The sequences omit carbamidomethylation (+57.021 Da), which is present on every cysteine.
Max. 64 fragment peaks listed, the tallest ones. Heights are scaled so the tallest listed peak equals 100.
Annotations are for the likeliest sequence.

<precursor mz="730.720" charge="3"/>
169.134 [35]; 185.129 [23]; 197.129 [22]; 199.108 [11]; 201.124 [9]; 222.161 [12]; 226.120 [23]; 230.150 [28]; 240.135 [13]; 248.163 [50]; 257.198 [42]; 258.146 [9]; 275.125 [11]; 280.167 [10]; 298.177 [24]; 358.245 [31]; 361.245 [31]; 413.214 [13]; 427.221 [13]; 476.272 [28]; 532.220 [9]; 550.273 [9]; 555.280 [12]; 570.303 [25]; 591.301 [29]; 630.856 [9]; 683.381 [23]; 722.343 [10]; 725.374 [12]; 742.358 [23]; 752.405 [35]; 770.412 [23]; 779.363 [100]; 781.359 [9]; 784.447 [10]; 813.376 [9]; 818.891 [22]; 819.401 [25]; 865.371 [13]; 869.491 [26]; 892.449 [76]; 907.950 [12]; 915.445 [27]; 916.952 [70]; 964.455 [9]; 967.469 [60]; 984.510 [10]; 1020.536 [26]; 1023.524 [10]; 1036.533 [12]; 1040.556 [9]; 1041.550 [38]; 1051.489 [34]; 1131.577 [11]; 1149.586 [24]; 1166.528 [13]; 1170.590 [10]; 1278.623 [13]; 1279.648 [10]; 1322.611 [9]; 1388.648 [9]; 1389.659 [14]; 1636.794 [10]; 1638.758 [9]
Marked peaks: y2 +TK = 248.163 | y3 +L = 361.245 | y4 +D = 476.272 | y5 +D = 591.301 | y6 +M = 722.343 | y7 +G = 779.363 | y8 +L = 892.449 | y9 +K = 1020.536 | y10 +E = 1149.586 | y11 +E = 1278.623 | y14 +TEQ = 1636.794 | y14 2+ = 818.891 | y16 2+ +PV = 916.952 | y17 2+ +T = 967.469 | b2 +KK = 257.198 | b3 +T = 358.245 | b7 = 784.447 | b9 +QE = 1041.550 | b10 +E = 1170.590 | b16 2+ = 915.445 | y2-H2O = 230.150 | y10-H2O = 1131.577 | y12-H2O = 1388.648 | y12-NH3 = 1389.659 | y16-H2O 2+ = 907.950 | internal PV-CO = 169.134 | internal PV = 197.129 | internal TP = 199.108 | internal VT = 201.124 | internal EK-H2O = 240.135 | internal EK = 258.146 | internal TPV-H2O = 280.167 | internal TPV = 298.177 | internal PVTE = 427.221 | internal PVTEQ = 555.280
Possible peptides:
  KKTPVTEQEEKLGMDDLTK | 99%
Formula: C93H160N24O34S | Calculated monoisotopic mass: 2189.1249 Da | Bonds covered: 14 of 18 | Protein's organism: Homo sapiens | Residues whose order the peaks leave open: P4-V5, T6-E7, T18-K19

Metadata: The sample under study is from Homo sapiens. Conditions of this sample: material: cultured colon cancer cells; method: Q Exactive LC-MS/MS. The enzyme used for digestion was trypsin. These are HCD spectra.